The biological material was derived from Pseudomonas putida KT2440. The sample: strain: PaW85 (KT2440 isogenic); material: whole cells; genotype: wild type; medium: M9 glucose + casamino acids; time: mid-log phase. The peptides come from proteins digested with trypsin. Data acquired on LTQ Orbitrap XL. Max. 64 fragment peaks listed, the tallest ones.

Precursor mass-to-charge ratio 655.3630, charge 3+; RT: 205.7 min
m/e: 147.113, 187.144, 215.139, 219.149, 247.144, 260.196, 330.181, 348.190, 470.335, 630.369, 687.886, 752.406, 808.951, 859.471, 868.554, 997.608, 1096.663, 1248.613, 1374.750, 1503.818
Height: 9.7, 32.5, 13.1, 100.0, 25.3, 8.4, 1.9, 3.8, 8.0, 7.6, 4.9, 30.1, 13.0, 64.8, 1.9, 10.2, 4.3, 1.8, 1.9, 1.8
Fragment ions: {"y1 +K": 147.113, "y2 +L": 260.196, "y3^2 +L": 187.144, "y4 +P": 470.335, "y7 +LRE": 868.554, "y8 +E": 997.608, "y9 +V": 1096.663, "y10^2 +Y": 630.369, "y11 +D": 1374.750, "y11^2": 687.886, "y12 +E": 1503.818, "y12^2": 752.406, "y13^2 +L": 808.951, "y14^2 +T": 859.471, "b2 +FV": 247.144, "b3 +T": 348.190, "b3-18": 330.181, "a2": 219.149, "internal TL": 215.139}
Top hit: FVTLEDYVELREPLLK (98%)
Modified residues: none
Elemental formula: C92H146N20O27
Precursor error: +0.3 ppm
Bond coverage: 12 of 15
From protein: tRNA uridine(34) hydroxylase (trhO, Q88M17)
Measured neutral mass: 1963.067 Da
Residues the ladder does not order: F1-V2, L10-E12